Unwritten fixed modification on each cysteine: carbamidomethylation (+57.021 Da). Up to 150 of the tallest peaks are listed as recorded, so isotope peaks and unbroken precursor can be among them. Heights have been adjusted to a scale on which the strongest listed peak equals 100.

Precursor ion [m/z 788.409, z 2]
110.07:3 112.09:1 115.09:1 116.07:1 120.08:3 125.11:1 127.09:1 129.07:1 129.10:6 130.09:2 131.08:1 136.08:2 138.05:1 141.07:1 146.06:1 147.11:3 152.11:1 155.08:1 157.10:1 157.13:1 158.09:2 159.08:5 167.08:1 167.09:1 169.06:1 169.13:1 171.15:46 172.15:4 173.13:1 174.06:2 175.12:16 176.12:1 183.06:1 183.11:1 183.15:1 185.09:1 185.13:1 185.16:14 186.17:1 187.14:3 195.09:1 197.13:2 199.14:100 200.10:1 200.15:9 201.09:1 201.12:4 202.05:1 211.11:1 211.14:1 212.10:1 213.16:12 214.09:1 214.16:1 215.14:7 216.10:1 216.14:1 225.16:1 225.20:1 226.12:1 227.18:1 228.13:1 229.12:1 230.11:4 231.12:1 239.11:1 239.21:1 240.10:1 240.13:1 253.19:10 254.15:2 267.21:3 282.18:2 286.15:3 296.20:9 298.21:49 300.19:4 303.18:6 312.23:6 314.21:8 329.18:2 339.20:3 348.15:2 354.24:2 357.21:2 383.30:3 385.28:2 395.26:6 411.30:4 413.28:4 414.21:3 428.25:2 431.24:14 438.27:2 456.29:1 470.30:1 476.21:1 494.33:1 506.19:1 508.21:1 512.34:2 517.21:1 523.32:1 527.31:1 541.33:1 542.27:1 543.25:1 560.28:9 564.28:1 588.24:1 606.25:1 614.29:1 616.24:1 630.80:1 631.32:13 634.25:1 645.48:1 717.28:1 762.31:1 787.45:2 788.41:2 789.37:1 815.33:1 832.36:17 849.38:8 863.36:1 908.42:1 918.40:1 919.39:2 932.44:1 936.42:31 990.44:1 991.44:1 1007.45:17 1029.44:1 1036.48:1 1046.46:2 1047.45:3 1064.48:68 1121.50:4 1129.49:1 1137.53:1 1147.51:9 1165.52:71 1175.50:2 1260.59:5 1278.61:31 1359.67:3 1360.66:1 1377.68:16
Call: VVVLTGASW[Dioxidation]AEQQR, high
Bonds covered: 12 of 13 | Observed mass: 1574.803 Da
Fragment matches: imm(R-NH3) 112.09 | internal GA 129.07 | internal TG-CO 131.08 | internal TG-H2O 141.07 | y1-NH3+ 158.09 | internal TG 159.08 | a2+ 171.15 | a2+ M+1 172.15 | y1+ 175.12 | y1+ M+1 176.12 | internal VL-CO 185.16 | internal VL-CO M+1 186.17 | internal LT-CO 187.14 | internal LT-H2O 197.13 | b2+ 199.14 | b2+ M+1 200.15 | internal AE 201.09 | internal TGA-H2O 212.10 | internal VL 213.16 | internal VL M+1 214.16 | internal LT 215.14 | internal GAS 216.10 | internal LT M+1 216.14 | internal TGA 230.11 | internal TGA M+1 231.12 | y2-NH3+ 286.15 | internal VLT-H2O 296.20 | b3+ 298.21 | y2+ 303.18 | internal VVL 312.23 | internal VLT 314.21 | a4+ 383.30 | b4+ 411.30 | internal VVLT 413.28 | y3-NH3+ 414.21 | y3+ 431.24 | b5-H2O+ 494.33 | internal SW[Dioxidation]AE 506.19 | b5+ 512.34 | y4-H2O+ 542.27 | y4-NH3+ 543.25 | y4+ 560.28 | y5-NH3+ 614.29 | y11-H2O++ 630.80 | y5+ 631.32 | prec++ 788.41 | y6-NH3+ 832.36 | y6+ 849.38 | y7-H2O+ 918.40 | y7-NH3+ 919.39 | y7+ 936.42 | y8-NH3+ 990.44 | y8-NH3+ M+1 991.44 | y8+ 1007.45 | y9-H2O+ 1046.46 | y9-NH3+ 1047.45 | y9+ 1064.48 | y10-H2O+ 1147.51 | y10+ 1165.52 | y11-H2O+ 1260.59 | y11+ 1278.61 | y12-H2O+ 1359.67 | y12-H2O+ M+1 1360.66 | y12+ 1377.68

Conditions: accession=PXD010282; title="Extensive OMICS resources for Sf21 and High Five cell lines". Species listed for the study: Spodoptera frugiperda and Trichoplusia ni. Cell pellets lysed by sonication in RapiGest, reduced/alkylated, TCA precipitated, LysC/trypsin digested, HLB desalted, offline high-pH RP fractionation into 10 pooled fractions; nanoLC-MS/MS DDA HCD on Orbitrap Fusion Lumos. Recorded for this sample: strain: Sf21; material: cells; extract: tryptic peptides, high pH reversed-phase prefractionated; method: MaxQuant Andromeda peak list, HCD FTMS. For digestion, trypsin was used. These are deconvoluted peaks, so an ion of higher charge, the precursor included, can appear at its 1+ m/z.